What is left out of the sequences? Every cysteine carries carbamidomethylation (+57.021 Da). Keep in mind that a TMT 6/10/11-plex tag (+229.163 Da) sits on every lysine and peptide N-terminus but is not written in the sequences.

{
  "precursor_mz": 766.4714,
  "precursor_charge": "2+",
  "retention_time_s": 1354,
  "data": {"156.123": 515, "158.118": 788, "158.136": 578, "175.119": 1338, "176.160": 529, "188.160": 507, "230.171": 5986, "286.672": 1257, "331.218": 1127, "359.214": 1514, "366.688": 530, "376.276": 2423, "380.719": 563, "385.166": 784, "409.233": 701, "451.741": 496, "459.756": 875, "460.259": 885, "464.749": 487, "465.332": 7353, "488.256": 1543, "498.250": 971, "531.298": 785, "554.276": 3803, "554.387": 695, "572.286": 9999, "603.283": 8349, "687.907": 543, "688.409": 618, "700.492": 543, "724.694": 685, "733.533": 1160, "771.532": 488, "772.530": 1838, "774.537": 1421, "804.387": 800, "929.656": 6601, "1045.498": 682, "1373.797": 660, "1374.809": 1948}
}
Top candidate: EEDPVKK
Est. probability: 98%
Chemical formula: C60[13C]12H121N12[15N]3O20
Calculated monoisotopic mass: 1530.9226 Da
Precursor error: +3.7 ppm
Matched intensity: 51%
Source protein: Heterogeneous nuclear ribonucleoprotein A/B (Hnrnpab, Q99020)
Position in protein: 209-215
Taxon: Mus musculus
Measured neutral mass: 1530.928 Da
Residues whose order the peaks leave open: P4-V5
Matched peaks: y1 376.276, y2 733.533, y4 929.656, y4^2 465.332, b1 359.214, b2 488.256, b3 603.283, a1 331.218, a2 460.259, int. PVK 554.387, cleaved tag 230.171

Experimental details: The sample originates from Mus musculus. The sample: strain: C57BL/6 background; material: tibialis anterior muscle; health: mixed: healthy and Duchenne muscular dystrophy models; time: 16 weeks of age; multiplexed genotypes: wild type, mdx, mdx52 (3 mice each); fraction: IEF fraction 61. The peptides result from digestion with trypsin. MS/MS on Q Exactive, fragmentation by HCD.